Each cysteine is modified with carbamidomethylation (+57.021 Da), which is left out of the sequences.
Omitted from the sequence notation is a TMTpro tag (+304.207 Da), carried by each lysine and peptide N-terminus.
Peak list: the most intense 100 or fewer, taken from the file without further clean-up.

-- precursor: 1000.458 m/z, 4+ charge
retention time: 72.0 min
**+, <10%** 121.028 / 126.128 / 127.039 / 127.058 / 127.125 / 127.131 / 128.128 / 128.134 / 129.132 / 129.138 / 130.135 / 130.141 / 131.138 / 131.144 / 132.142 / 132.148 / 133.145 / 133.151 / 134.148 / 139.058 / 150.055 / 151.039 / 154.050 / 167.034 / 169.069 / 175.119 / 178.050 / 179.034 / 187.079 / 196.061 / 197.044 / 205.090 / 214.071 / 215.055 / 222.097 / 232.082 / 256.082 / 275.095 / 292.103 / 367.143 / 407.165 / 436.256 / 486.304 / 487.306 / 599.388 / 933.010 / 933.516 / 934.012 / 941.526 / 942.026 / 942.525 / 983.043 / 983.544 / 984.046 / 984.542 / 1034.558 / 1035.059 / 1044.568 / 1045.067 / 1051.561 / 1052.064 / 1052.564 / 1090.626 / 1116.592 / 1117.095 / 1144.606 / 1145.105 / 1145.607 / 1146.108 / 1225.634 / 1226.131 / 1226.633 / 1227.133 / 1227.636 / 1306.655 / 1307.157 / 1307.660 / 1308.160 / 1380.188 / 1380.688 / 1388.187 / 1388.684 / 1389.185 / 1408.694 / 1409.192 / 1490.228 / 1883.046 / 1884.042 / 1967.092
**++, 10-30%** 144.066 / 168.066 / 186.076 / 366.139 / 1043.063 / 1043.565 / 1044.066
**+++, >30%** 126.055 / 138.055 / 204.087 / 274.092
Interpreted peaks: 175.119 [y1 +R], 486.304 [y4 +PTL], 599.388 [y5 +L], 1090.626 [y10], 436.256 [b1 +M], 138.055 [oxonium HexNAc fragment], 144.066 [oxonium HexNAc fragment], 168.066 [oxonium HexNAc-2H2O], 186.076 [oxonium HexNAc-H2O], 204.087 [oxonium HexNAc], 274.092 [oxonium NeuAc-H2O], 292.103 [oxonium NeuAc], 366.139 [oxonium HexHexNAc], 941.526 [Y0(2+)], 1043.063 [Y1(2+)], 1144.606 [Y2(2+)], 1225.634 [Y3(2+)], 1306.655 [Y4(2+)], 126.128 [reporter], 127.125 [reporter], 127.131 [reporter], 128.128 [reporter], 128.134 [reporter], 129.132 [reporter], 129.138 [reporter], 130.135 [reporter], 130.141 [reporter], 131.138 [reporter], 131.144 [reporter], 132.142 [reporter], 132.148 [reporter], 133.145 [reporter], 133.151 [reporter], 134.148 [reporter], 139.058 [oxonium HexNAc fragment iso1], 169.069 [oxonium HexNAc-2H2O iso1], 187.079 [oxonium HexNAc-H2O iso1], 205.090 [oxonium HexNAc iso1], 275.095 [oxonium NeuAc-H2O iso1], 367.143 [oxonium HexHexNAc iso1], 487.306 [y4 iso1], 942.026 [Y0(2+) iso1], 942.525 [Y0(2+) iso2], 1043.565 [Y1(2+) iso1], 1044.066 [Y1(2+) iso2], 1044.568 [Y1(2+) iso3]
Match: MIEN(+2116.76)GSLSFLPTLR
Confidence: 0.90
Modified residues: an N-glycan of composition HexNAc5Hex5NeuAc1 on N4 | Share of listed intensity explained: 70% | Backbone bonds with an ion: 5 of 13 | Protein: Biglycan (BGN, P21810) | Residues: 267-280

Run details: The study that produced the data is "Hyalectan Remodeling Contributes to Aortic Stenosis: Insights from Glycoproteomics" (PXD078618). The material is from Homo sapiens. Sample conditions: material: aortic valve leaflet; extract: guanidine HCl extract, glycopeptide enriched (HILIC-Z); multiplexed groups: control valve, noncalcified and calcified regions of diseased valve, pooled reference. Enzyme used for proteolysis: trypsin. For these measurements the instrument was Orbitrap Ascend and fragmentation was done by HCD.